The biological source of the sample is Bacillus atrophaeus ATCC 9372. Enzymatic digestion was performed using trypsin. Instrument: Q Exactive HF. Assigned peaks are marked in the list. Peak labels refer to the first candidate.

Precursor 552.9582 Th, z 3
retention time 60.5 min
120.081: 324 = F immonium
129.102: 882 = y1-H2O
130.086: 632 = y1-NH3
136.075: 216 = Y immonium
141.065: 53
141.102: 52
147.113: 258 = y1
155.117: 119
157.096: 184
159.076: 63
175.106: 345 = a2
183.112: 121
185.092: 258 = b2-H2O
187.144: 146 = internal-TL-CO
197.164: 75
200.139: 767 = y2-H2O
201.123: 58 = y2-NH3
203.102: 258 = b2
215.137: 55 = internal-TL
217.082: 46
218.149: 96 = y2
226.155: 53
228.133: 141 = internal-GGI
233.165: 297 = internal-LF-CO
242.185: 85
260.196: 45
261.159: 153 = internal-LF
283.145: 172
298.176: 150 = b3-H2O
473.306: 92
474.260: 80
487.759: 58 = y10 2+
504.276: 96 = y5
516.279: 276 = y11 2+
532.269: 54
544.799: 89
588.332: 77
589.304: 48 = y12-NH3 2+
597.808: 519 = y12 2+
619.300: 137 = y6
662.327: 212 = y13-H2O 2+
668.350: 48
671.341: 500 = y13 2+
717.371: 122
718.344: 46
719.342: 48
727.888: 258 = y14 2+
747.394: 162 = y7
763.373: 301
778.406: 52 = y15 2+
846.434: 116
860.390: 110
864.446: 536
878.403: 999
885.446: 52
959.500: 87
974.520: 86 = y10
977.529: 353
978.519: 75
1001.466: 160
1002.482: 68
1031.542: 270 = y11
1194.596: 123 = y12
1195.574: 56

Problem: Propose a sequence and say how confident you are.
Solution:
1. TTLFYGGGIKDANTAK	secure, 99%
Likely co-fragmented peptide: KLFEDVNIK (2+, m/z 553.32): b2 242.185, y2 260.196, y4 473.306, y5 588.332, y6 717.371, b7 846.434, y7 864.446, y8 977.529